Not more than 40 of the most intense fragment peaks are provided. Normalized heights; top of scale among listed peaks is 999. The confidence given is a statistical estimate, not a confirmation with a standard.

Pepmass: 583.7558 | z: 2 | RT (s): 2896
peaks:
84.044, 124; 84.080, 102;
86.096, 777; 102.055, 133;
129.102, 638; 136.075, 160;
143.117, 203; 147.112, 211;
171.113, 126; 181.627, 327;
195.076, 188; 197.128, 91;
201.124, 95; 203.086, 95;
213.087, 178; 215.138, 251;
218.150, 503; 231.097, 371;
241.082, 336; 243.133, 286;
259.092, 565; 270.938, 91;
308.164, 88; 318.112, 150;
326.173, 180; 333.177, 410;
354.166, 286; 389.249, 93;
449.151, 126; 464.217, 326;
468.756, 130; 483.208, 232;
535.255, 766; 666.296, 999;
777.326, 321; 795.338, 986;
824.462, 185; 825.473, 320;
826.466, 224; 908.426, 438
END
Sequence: EEIEMAMDAK (0.99)
Chemical formula: C47H79N11O19S2; Explained intensity: 79%; Bonds covered: 8 of 9; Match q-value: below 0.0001; Measured neutral mass: 1165.497 Da; Residues the ladder does not order: none
Fragment ions: 84.044 = Imm-E-H2O, 84.080 = Imm-K-NH3, 86.096 = Imm-L/I, 102.055 = a1, 129.102 = y1-H2O, 147.112 = y1, 201.124 = y2-NH3, 203.086 = MA internal, 215.138 = EI-CO internal, 218.150 = y2, 231.097 = a2, 241.082 = b2-H2O, 243.133 = EI internal, 259.092 = b2, 318.112 = AMD internal, 333.177 = y3, 354.166 = b3-H2O, 449.151 = MAMD internal, 464.217 = y4, 483.208 = b4-H2O, 535.255 = y5, 666.296 = y6, 777.326 = y7-H2O, 795.338 = y7, 908.426 = y8

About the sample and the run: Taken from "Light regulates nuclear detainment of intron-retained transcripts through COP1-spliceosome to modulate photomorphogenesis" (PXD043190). This sample is of Arabidopsis thaliana origin. Sample conditions: genotype: DCS2 overexpression (YFP tag); treatment: immunoprecipitation bait DCS2 (YFP tag). Enzyme used for proteolysis: trypsin. Instrument: Orbitrap Fusion; fragmentation: HCD.